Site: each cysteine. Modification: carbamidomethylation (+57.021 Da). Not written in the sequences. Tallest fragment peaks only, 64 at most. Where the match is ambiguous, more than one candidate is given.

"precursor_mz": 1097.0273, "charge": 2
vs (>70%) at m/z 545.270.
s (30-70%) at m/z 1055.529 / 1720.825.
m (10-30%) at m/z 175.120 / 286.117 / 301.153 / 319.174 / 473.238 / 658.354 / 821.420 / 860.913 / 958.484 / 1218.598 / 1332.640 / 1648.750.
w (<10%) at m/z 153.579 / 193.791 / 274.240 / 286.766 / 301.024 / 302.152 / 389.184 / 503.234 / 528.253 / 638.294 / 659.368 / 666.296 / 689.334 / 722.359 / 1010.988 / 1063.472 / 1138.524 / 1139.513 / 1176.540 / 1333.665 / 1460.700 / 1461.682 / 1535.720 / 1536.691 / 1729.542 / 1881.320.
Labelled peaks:
ion	m/z
y1	175.12
y3	319.17
y5	545.27
y6	658.35
y7	821.42
y8	958.48
y9	1055.53
y10	1218.60
y11	1332.64
y12	1460.70
y14	1720.83
y14(2+)	860.91
y17(2+)	1010.99
b5	473.24
b10	1138.52
y3-NH3	302.15
int. KGD	301.15
int. PYQ	389.18
int. PYQNY	666.30
Best hit: TAKGDPYQNYPHYIPEGSR
Posterior probability: 99%
Other contenders: none
Formula: C98H141N27O31 | Calculated mass: 2192.0287 Da | Precursor error: +5.2 ppm | Bond coverage: 12 of 18 | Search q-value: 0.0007 | Protein: Hydrazine synthase subunit alpha (kuste2861, Q1Q0T2) | Protein positions: 67-85 | Species: Kuenenia stuttgartiensis

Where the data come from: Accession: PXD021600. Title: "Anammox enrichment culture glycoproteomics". Species in the dataset: Candidatus Kuenenia stuttgartensis and Candidatus Brocadia sapporoensis. Conditions of this sample: material: enrichment culture biomass. Proteins were subjected to digestion with trypsin. Instrument: Q Exactive (fragmentation by HCD).